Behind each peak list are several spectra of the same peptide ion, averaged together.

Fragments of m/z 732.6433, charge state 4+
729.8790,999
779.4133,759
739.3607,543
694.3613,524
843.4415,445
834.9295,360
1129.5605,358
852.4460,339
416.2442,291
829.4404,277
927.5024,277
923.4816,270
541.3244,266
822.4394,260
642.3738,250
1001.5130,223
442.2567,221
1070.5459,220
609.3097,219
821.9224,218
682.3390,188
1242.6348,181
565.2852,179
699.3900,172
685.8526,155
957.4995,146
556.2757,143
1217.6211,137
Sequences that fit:
1) VKDVVTGEVSDLQVAGLFFAIGHEPATK, probability 0.99
Modified residues: none
Explained intensity: 89%
Bond coverage: 18 of 27
Order not fixed by the main ion series: V1-V4, E8-V9, G16-L17, H23-E24, P25-K28
Interpreted peaks: 416.2442 (y4); 442.2567 (b4); 541.3244 (b5); 556.2757 (b11-H2O++); 565.2852 (b11++); 609.3097 (y11++); 642.3738 (b6); 682.3390 (y6); 685.8526 (b13++); 694.3613 (y13++); 699.3900 (b7); 729.8790 (y14++); 739.3607 (y7); 779.4133 (y15++); 834.9295 (y16-NH3++); 843.4415 (y16++); 852.4460 (y8); 923.4816 (y9); 927.5024 (b9); 957.4995 (y18++); 1070.5459 (y10); 1129.5605 (b11); 1217.6211 (y11); 1242.6348 (b12)

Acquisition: The analysed material came from Zea mays. Fragmentation: CID.